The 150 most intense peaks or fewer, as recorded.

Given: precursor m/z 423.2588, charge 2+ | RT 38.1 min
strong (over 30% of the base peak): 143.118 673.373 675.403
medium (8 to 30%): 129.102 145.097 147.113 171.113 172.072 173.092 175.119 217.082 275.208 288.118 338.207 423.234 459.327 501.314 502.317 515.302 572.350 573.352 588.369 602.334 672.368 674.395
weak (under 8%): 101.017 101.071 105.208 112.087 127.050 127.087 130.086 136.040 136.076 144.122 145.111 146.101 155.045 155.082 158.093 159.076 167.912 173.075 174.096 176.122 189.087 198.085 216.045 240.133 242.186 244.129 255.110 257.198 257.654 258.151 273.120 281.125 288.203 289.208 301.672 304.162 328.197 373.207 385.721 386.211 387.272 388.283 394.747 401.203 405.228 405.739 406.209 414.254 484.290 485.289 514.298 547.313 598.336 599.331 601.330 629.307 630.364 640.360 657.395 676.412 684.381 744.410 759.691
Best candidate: GLSEAIKK, 99%
PTMs: none | Monoisotopic mass: 844.5018 Da | Error: +1.5 ppm | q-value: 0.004 | Species: Saccharomyces cerevisiae | Measured neutral mass: 844.503 Da | Order not shown by the fragments: A5-I6
Peak annotations: a2 (143.118), y6 (675.403), y1-H2O (129.102), internal SEA (288.118), b2 (171.113), y2 (275.208), y4 (459.327), y1 (147.113), y6++ (338.207), y5 (588.369), y6 M+1 (676.412), internal LSEA (401.203), y1-NH3 (130.086), y6-H2O (657.395), y7++ (394.747), y2-H2O (257.198), b3-H2O (240.133), a2 M+1 (144.122), precursor-H2O++ (414.254)
Probably co-isolated: GNTANVLR (2+), giving b2 (172.072), y1 (175.119), b3 (273.120), y2 (288.203), y3 (387.272), y4 (501.314), y5 (572.350)

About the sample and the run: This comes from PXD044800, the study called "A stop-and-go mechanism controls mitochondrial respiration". Material from Saccharomyces cerevisiae was analysed. The sample: material: mitochondria. Enzyme: trypsin. Which instrument? Orbitrap Exploris 480.